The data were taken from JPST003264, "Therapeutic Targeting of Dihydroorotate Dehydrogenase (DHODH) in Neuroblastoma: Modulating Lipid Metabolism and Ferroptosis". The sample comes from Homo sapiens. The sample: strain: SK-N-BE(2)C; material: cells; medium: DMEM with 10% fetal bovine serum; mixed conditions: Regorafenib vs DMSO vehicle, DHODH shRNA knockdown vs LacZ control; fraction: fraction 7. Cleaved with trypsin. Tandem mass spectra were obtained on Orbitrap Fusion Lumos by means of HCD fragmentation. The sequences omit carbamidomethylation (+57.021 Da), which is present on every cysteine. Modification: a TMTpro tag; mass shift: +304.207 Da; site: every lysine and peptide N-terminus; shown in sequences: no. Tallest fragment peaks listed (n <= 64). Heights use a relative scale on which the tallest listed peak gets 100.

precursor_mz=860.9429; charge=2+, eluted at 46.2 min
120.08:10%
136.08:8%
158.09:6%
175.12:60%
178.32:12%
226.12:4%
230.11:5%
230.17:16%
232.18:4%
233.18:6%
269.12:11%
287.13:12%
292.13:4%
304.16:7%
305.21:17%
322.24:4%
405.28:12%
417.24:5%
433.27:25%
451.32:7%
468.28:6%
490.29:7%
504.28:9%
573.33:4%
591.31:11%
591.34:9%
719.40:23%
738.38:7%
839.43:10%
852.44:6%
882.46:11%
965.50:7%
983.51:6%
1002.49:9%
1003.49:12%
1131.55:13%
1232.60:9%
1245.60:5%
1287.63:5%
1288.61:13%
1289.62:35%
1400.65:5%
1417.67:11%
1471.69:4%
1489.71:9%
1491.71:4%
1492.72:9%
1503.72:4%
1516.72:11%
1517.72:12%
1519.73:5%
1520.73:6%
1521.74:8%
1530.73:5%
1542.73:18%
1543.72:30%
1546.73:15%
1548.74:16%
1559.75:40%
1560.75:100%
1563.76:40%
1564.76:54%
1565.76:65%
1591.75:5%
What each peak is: y(1) = 175.12 | y(2) = 304.16 | y(3) = 417.24 | y(4) = 504.28 | y(5) = 591.31 | y(6) = 738.38 | y(7) = 839.43 | y(8) = 1002.49 | y(11) = 1288.61 | b(1) = 433.27 | b(2) = 490.29 | b(3) = 591.34 | b(4) = 719.40 | b(5) = 882.46 | b(6) = 983.51 | y(1)-NH3 = 158.09 | y(2)-NH3 = 287.13 | b(3)-H2O = 573.33 | b(6)-H2O = 965.50 | a(1) = 405.28 | imm. F = 120.08 | imm. Y = 136.08 | intact tag = 305.21
Best match: QGTQYTFSSIER (99%)
Error: -2.3 ppm | Explained intensity: 31% | Bond coverage: 11 of 11 | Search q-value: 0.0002 | Protein: FACT complex subunit SSRP1 (SSRP1, Q08945) | Precursor neutral mass: 1719.871 Da